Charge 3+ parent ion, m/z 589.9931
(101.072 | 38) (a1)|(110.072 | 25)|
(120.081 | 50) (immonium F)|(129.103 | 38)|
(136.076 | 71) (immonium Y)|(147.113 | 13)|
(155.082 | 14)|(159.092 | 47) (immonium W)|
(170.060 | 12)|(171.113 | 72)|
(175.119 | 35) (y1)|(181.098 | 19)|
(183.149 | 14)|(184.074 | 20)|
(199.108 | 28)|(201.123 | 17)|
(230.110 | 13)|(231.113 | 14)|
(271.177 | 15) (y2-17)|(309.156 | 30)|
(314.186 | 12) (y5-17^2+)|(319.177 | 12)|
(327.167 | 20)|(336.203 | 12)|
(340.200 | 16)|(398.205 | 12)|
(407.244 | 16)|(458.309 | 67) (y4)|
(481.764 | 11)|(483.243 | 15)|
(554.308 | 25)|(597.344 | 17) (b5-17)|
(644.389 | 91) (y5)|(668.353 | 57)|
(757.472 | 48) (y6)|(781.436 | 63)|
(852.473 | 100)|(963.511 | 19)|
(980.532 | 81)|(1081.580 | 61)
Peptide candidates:
1. QFKPLM(+15.99)SYLWGIIR (prob. 90%)
Modifications: oxidation on M6
Monoisotopic mass: 1766.9542 Da
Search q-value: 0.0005
Protein match: Tim44-like domain-containing protein (NCU01983, V5INW8)
Taxon: Neurospora crassa

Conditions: Sample source (organism): Neurospora crassa. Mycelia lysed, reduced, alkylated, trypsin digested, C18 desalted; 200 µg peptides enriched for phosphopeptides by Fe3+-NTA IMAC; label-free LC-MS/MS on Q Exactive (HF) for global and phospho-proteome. The sample: strain: FGSC 2489; genotype: wild type; medium: Vogel's salts, pre-grown on 2% sucrose; treatment: D-galacturonic acid + L-rhamnose; dose: 1 mM each; time: 2 minute. Cleaved with trypsin.